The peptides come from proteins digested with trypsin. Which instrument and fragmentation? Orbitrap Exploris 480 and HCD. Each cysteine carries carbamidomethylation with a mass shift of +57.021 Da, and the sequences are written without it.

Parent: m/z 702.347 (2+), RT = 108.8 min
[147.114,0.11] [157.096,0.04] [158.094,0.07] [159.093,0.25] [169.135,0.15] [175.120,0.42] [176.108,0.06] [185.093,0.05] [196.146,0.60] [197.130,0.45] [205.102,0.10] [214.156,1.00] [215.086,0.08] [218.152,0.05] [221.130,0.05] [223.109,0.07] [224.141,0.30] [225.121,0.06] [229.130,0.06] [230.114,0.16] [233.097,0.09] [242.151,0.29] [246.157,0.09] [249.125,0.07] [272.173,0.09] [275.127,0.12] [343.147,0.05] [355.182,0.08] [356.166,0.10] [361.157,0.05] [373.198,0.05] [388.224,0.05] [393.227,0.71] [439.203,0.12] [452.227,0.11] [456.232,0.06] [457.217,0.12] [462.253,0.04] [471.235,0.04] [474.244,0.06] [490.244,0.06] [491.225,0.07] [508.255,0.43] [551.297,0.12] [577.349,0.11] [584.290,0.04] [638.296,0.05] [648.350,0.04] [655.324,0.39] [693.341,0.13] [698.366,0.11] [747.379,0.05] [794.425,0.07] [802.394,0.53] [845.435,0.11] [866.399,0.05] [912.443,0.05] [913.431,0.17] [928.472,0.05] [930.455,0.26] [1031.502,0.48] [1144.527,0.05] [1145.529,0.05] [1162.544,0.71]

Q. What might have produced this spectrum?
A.
* QIMTQFFN[Deamidated]FAR, probability 99%

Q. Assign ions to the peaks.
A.
158.094 y1-NH3
175.120 y1
205.102 MT-CO internal
214.156 a2
215.086 MT-H2O internal
224.141 b2-H2O
229.130 y2-NH3
230.114 TQ internal
233.097 MT internal
242.151 b2
246.157 y2
343.147 MTQ-H2O internal
355.182 b3-H2O
356.166 b3-NH3
361.157 MTQ internal
393.227 y3
456.232 b4-H2O
457.217 b4-NH3
474.244 b4
490.244 y4-H2O
491.225 y4-NH3
508.255 y4
584.290 b5-H2O
638.296 y5-NH3
655.324 y5
693.341 precursor-H2O²⁺
802.394 y6
913.431 y7-NH3
930.455 y7
1031.502 y8
1144.527 y9-H2O
1145.529 y9-H2O+i
1162.544 y9